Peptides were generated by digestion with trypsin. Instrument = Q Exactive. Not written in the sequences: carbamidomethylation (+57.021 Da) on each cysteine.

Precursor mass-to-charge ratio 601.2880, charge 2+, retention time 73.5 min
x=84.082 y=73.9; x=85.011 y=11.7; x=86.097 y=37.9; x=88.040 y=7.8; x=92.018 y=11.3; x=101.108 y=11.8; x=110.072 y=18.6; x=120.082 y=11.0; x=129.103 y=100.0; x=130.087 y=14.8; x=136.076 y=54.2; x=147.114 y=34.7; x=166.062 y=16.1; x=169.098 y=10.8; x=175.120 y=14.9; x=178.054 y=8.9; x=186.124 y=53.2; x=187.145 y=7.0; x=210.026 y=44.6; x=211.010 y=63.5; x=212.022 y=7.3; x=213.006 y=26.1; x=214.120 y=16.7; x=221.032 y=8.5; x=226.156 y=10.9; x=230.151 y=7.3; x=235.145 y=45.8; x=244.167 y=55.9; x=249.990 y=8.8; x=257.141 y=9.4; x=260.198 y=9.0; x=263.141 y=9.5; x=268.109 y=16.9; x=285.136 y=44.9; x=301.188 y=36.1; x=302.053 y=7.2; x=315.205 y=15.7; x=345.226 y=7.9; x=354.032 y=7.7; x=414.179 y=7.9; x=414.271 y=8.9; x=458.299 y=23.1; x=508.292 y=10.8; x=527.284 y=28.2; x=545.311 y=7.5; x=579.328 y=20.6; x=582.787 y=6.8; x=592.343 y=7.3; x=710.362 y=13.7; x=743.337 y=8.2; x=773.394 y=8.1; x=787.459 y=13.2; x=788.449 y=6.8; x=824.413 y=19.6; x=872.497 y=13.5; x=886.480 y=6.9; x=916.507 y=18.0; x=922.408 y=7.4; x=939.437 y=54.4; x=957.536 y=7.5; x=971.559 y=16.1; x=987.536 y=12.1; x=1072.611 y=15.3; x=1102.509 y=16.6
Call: VYDNMAYGLR - confident
Mods: none | Error: +1.4 ppm | Share of listed intensity explained: 24% | Bonds covered: 8 of 9 | Precursor neutral mass: 1200.561 Da | Order not shown by the fragments: G8-L9
Interpreted peaks: imm(L/I) at 86.10, imm(D) at 88.04, imm(Y) at 136.08, y1 at 175.12, a2 at 235.15, b2 at 263.14, y3 at 345.23, y4 at 508.29, y5 at 579.33, y6 at 710.36, y7 at 824.41, y8-NH3 at 922.41, y8 at 939.44, y9 at 1102.51
Likely co-fragmented peptide: KTVDVLMVAPK/2 at m/z 600.85, with y1 at 147.11, b2 at 230.15, y2 at 244.17, y3 at 315.21, y4 at 414.27, y5 at 545.31, y8 at 872.50, y9 at 971.56, y10 at 1072.61